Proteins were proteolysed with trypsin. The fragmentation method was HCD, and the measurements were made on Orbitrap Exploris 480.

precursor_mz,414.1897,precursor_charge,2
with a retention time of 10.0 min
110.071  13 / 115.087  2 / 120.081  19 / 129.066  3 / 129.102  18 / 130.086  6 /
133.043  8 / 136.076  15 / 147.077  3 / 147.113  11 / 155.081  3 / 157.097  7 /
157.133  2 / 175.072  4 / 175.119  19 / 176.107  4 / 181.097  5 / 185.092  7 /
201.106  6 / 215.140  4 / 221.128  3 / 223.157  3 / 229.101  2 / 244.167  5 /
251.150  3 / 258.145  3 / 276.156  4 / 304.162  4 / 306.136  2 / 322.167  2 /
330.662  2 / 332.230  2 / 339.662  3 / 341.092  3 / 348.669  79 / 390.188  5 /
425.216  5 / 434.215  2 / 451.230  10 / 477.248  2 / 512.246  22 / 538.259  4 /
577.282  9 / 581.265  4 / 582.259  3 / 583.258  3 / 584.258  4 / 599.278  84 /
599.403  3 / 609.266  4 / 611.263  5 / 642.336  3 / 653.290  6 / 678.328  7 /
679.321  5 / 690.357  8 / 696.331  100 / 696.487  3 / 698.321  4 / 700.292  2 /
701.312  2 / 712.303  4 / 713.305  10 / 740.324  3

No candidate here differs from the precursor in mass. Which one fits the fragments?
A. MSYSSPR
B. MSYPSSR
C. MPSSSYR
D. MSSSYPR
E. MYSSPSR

C, namely MPSSSYR. Match counts for b and y ions: 3 for A, 3 for B, 7 for C, 3 for D and 3 for E.

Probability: 0.99
Explained peaks:
m/z 136.076: imm Y
m/z 147.077: internal-SS-CO
m/z 157.097: internal-PS-CO
m/z 175.072: internal-SS
m/z 175.119: y1
m/z 185.092: internal-PS
m/z 201.106: a2
m/z 229.101: b2
m/z 339.662: y6-H2O^2
m/z 348.669: y6^2
m/z 425.216: y3
m/z 512.246: y4
m/z 581.265: y5-H2O
m/z 599.278: y5
m/z 696.331: y6